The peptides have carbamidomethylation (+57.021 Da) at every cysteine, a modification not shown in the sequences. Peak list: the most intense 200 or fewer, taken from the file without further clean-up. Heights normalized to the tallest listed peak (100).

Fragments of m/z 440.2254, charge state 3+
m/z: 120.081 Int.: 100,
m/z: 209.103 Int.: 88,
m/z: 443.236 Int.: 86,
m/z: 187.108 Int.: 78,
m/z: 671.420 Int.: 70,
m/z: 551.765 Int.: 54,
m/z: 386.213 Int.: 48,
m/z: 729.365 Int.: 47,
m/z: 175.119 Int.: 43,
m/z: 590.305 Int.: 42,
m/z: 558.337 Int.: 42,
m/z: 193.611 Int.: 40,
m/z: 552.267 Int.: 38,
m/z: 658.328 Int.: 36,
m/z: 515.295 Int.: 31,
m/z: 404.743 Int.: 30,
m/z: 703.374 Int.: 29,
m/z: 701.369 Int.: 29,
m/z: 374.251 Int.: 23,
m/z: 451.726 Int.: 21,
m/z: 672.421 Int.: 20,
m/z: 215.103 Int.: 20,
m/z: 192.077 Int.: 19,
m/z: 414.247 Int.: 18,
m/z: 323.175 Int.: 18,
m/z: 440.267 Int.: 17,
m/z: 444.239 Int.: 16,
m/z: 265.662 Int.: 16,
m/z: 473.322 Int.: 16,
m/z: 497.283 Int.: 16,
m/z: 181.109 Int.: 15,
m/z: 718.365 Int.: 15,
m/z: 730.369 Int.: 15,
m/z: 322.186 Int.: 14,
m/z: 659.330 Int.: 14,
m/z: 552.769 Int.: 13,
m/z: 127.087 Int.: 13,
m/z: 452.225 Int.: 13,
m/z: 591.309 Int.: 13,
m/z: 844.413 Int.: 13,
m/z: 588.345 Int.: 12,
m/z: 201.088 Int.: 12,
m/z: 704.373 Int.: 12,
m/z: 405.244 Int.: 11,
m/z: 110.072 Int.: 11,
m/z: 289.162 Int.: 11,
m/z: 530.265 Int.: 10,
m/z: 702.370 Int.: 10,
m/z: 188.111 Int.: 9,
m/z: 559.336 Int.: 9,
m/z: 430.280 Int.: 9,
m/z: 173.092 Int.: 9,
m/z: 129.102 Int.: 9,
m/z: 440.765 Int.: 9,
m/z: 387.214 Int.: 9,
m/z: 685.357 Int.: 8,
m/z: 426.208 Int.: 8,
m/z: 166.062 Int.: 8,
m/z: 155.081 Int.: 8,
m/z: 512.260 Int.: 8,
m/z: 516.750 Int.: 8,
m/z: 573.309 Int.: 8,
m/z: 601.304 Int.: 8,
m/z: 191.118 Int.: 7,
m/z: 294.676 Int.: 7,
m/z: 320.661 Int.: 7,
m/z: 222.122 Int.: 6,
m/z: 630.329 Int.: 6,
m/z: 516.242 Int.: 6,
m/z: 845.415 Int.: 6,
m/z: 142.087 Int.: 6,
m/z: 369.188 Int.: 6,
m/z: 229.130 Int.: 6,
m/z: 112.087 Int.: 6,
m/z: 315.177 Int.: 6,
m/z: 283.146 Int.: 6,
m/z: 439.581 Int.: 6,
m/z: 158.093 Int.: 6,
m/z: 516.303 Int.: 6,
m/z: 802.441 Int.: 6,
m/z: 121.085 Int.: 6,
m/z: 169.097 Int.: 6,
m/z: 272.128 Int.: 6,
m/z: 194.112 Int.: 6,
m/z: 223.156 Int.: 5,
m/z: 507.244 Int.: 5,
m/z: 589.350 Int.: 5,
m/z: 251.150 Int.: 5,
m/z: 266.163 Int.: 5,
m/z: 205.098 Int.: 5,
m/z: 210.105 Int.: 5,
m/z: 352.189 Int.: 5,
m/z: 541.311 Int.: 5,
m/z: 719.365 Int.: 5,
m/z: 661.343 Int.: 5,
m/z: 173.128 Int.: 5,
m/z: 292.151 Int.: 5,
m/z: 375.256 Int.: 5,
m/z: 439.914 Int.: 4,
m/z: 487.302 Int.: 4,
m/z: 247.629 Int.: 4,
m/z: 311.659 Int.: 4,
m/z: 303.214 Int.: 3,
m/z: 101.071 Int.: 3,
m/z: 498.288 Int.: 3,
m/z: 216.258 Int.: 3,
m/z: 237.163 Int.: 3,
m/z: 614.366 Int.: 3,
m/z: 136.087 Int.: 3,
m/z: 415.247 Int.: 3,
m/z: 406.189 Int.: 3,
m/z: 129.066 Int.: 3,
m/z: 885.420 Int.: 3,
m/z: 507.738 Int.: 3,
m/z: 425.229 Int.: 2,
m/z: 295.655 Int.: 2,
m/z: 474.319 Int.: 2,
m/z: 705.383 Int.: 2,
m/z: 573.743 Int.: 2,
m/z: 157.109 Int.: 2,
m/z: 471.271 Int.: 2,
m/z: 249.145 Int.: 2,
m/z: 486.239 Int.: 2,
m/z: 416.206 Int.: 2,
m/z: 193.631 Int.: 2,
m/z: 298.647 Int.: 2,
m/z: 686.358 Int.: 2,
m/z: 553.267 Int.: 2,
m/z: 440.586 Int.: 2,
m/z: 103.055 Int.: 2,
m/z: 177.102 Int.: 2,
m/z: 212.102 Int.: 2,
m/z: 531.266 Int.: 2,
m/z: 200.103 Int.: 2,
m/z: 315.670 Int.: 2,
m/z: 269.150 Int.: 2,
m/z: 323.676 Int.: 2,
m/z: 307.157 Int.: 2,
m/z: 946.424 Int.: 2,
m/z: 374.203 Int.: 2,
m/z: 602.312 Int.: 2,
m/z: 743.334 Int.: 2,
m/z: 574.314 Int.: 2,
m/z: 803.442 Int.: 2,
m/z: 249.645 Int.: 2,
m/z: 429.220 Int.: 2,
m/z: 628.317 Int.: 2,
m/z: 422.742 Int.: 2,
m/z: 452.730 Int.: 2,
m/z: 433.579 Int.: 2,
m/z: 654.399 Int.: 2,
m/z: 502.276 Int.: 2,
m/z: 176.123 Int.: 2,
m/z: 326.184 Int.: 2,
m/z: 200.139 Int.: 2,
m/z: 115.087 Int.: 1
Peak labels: 112.087 -> imm R-NH3, 120.081 -> imm F, 121.085 -> imm F M+1, 157.109 -> y1-H2O, 158.093 -> y1-NH3, 175.119 -> y1, 176.123 -> y1 M+1, 193.611 -> y4++, 194.112 -> y4++ M+1, 200.103 -> int(AGA), 212.102 -> int(GPG), 222.122 -> y5++, 289.162 -> y3, 292.151 -> b7-H2O++, 295.655 -> y6++, 320.661 -> b8-H2O++, 369.188 -> y4-NH3, 386.213 -> y4, 387.214 -> y4 M+1, 426.208 -> y5-NH3, 429.220 -> b5, 443.236 -> y5, 444.239 -> y5 M+1, 502.276 -> a6, 507.244 -> b12-NH3++, 512.260 -> b6-H2O, 530.265 -> b6, 531.266 -> b6 M+1, 573.309 -> a7, 574.314 -> a7 M+1, 590.305 -> y6, 591.309 -> y6 M+1, 601.304 -> b7, 602.312 -> b7 M+1, 630.329 -> a8, 658.328 -> b8, 659.330 -> b8 M+1, 661.343 -> y7, 701.369 -> a9, 702.370 -> a9 M+1, 718.365 -> y8, 719.365 -> y8 M+1, 729.365 -> b9, 730.369 -> b9 M+1
Rank 1: GRGGTTAGAFGPGGR (99%)
Modified residues: none | Chemical formula: C54H87N21O18 | Precursor error: +0.4 ppm | Cleavages seen: 9 of 14 | Protein: Translation initiation factor IF-2 (infB, Q0RDS4) | Protein positions: 374-388 | Precursor neutral mass: 1317.654 Da
Looks chimeric with: AHIQALAR (2+), giving 209.103 -> b2, 322.186 -> b3, 430.280 -> y4, 558.337 -> y5, 671.420 -> y6

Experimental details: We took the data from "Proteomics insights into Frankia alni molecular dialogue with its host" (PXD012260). The specimen is from Frankia alni ACN14a. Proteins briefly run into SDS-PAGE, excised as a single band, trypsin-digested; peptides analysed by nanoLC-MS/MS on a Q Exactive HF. Experimental condition: strain: ACN14a. Peptides were produced with trypsin as the protease.